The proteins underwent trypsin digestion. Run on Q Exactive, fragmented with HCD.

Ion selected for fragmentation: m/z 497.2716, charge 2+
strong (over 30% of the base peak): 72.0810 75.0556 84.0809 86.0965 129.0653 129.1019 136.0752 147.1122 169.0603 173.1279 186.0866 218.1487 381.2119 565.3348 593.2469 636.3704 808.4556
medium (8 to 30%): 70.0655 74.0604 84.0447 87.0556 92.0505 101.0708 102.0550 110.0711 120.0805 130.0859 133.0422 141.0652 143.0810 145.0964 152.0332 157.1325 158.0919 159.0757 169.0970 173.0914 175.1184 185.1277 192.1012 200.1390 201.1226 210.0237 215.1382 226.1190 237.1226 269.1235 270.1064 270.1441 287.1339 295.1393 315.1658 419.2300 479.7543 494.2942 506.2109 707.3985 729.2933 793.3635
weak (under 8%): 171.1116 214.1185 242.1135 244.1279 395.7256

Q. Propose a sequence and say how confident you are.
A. GQTAAALYAK (prob. 99%)

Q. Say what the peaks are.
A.
147.1122: y1
218.1487: y2
381.2119: y3
494.2942: y4
565.3348: y5
636.3704: y6
707.3985: y7
808.4556: y8
186.0866: b2
287.1339: b3
129.1019: y1-18
130.0859: y1-17
200.1390: y2-18
201.1226: y2-17
395.7256: y8-18^2+
169.0603: b2-17
269.1235: b3-18
270.1064: b3-17
158.0919: a2
143.0810: AA internal
145.0964: TA-28 internal
157.1325: AL-28 internal
173.0914: TA internal
185.1277: AL internal
214.1185: AAA internal
226.1190: TAA-18 internal
244.1279: TAA internal
315.1658: TAAA internal
419.2300: AALY internal
74.0604: imm T
84.0447: imm Q-17
84.0809: imm K-17
86.0965: imm L/I
101.0708: imm Q
136.0752: imm Y

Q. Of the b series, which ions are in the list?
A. b2 and b3.

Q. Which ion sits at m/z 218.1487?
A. The peak at m/z 218.1487 is y2: the last 2 residues (AK), charge 1+.

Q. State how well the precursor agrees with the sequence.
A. Calculation gives m/z 497.2718, hence an error of -0.5 ppm.